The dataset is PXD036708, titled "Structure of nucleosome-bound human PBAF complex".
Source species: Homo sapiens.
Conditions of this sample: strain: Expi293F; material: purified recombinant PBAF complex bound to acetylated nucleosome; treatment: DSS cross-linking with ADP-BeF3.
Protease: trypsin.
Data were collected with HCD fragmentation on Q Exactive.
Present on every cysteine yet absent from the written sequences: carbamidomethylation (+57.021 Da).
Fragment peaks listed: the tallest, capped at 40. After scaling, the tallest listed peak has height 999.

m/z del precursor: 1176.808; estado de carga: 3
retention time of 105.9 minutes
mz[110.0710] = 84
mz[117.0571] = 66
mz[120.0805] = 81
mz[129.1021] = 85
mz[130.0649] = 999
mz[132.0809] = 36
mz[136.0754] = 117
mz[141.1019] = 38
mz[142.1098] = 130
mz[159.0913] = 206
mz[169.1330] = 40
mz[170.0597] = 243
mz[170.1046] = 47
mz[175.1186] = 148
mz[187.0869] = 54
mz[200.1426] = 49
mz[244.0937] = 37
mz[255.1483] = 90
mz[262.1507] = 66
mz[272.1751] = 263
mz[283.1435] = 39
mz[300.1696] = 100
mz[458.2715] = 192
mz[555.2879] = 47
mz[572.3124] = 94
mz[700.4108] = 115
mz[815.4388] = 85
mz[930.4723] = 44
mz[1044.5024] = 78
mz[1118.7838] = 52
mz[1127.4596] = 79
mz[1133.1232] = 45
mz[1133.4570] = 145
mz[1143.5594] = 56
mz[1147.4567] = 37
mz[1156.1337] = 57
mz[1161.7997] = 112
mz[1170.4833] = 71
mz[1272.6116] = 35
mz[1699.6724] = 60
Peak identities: 175.1186 y1 +R, 262.1507 y2 +S, 458.2715 y4 +PV, 572.3124 y5 +N, 700.4108 y6 +K, 815.4388 y7 +D, 930.4723 y8 +D, 1044.5024 y9 +N, 1143.5594 y10 +V, 1272.6116 y11 +E, 1147.4567 y18(2+), 300.1696 b2 +WI, 555.2879 y5-NH3, 272.1751 a2, 120.0805 immonium F, 136.0754 immonium Y, 159.0913 immonium W
Proposed sequence: WILDTDTFNEWM[Oxidation]NEEDYEVNDDKNPVSR plus a calcium ion in place of two protons (+37.947 Da), site not determined - 40%